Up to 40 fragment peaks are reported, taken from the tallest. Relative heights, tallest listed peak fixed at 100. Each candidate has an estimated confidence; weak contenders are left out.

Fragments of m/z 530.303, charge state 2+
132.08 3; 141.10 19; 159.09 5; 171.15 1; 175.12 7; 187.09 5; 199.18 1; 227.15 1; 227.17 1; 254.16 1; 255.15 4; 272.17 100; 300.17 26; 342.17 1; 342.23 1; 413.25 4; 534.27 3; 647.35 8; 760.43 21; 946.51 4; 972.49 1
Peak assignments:
y1+ +R 175.12
y2+ +P 272.17
y4+ +FD 534.27
y5+ +I 647.35
y6+ +L 760.43
y7+ +W 946.51
b2+ +IW 300.17
b3+ +L 413.25
y2-H2O+ 254.16
y2-NH3+ 255.15
int(LI-CO) 199.18
int(LI) 227.17
immonium W 159.09
Proposed sequence: IWLIFDPR (prob. 0.99)
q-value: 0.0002 | Taxon: Candidatus Thiodictyon | Precursor neutral mass: 1058.591 Da | Order not fixed by the main ion series: F5-D6

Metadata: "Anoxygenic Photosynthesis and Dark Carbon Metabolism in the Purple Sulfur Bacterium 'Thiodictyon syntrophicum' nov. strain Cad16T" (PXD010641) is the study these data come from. Material from Candidatus Thiodictyon syntrophicum str. Cad16 was analysed. Sample details: strain: Cad16T; genome: GCA_002813775.1; material: cells from in situ dialysis bag culture; medium: autotrophic Pfennig's medium II; setting: Lake Cadagno chemocline, in situ. Enzymatic digestion was performed using trypsin. Fragmentation was carried out by HCD, with Q Exactive as the instrument.